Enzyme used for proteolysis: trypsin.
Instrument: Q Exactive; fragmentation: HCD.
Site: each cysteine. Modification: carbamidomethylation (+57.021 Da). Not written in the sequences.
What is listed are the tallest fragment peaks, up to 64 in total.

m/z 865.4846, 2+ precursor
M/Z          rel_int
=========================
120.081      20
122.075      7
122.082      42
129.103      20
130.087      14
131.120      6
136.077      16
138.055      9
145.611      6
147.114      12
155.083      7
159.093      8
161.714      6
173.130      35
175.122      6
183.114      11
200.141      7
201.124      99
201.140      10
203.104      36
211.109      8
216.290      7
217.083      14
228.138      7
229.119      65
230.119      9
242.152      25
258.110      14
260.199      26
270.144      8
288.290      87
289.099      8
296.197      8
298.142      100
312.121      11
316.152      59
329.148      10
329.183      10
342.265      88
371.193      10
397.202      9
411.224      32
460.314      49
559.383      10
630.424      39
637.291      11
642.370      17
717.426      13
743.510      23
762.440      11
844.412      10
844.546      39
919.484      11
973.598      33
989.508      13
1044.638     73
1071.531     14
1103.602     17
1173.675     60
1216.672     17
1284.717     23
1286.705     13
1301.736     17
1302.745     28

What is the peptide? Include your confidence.
DLSLQEAETIAVSILK
ID confidence: 0.99

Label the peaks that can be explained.
147.114 [y1 +K] | 260.199 [y2 +L] | 460.314 [y4 +SI] | 559.383 [y5 +V] | 630.424 [y6 +A] | 743.510 [y7 +I] | 844.546 [y8 +T] | 973.598 [y9 +E] | 1044.638 [y10 +A] | 1173.675 [y11 +E] | 1301.736 [y12 +Q] | 229.119 [b2 +DL] | 316.152 [b3 +S] | 129.103 [y1-H2O] | 130.087 [y1-NH3] | 1284.717 [y12-NH3] | 642.370 [y12-H2O 2+] | 211.109 [b2-H2O] | 298.142 [b3-H2O] | 411.224 [b4-H2O] | 201.124 [a2] | 242.152 [internal LQ] | 258.110 [internal QE] | 329.148 [internal QEA] | 329.183 [internal SLQ] | 371.193 [internal LQE] | 1302.745 [y12 isotope]

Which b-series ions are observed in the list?
b2 and b3.

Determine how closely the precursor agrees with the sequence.
Computed m/z 865.4827, giving +2.1 ppm error.

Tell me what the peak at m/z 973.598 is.
The signal at m/z 973.598 is annotated y9: the last 9 residues (ETIAVSILK), charge 1+.